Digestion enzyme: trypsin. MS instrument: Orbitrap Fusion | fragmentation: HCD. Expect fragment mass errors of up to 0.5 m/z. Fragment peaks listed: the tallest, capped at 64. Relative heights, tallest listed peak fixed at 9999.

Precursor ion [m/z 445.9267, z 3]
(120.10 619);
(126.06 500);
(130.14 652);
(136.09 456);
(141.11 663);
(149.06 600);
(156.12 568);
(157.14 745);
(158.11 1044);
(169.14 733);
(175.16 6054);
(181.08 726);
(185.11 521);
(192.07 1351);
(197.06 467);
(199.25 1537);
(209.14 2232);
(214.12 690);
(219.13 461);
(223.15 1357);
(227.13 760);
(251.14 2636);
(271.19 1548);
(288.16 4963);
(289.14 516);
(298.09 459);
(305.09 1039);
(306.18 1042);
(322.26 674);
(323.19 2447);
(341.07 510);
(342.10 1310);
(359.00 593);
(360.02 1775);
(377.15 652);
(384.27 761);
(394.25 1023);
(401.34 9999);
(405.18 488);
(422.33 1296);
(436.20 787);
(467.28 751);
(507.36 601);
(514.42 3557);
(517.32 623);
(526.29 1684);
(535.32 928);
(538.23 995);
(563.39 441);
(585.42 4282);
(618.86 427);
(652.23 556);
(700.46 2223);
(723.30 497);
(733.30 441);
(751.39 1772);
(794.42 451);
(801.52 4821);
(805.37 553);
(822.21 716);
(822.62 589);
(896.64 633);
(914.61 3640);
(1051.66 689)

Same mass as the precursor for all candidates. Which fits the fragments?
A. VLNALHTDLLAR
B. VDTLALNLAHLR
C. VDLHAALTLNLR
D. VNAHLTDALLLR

D. Count of matched b and y ions: 3 for A, 5 for B, 5 for C and 16 for D.

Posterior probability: 99%
Peak annotations:
ion	m/z
y1-H2O	157.14
y1-NH3	158.11
y1	175.16
b2	214.12
y2-NH3	271.19
y2	288.16
y3-NH3	384.27
a4	394.25
y3	401.34
b4-NH3	405.18
b4	422.33
a5	507.36
y4	514.42
y9^2	526.29
b5	535.32
y5	585.42
y11^2	618.86
y6	700.46
b7	751.39
y7	801.52
y8-H2O	896.64
y8	914.61
y9	1051.66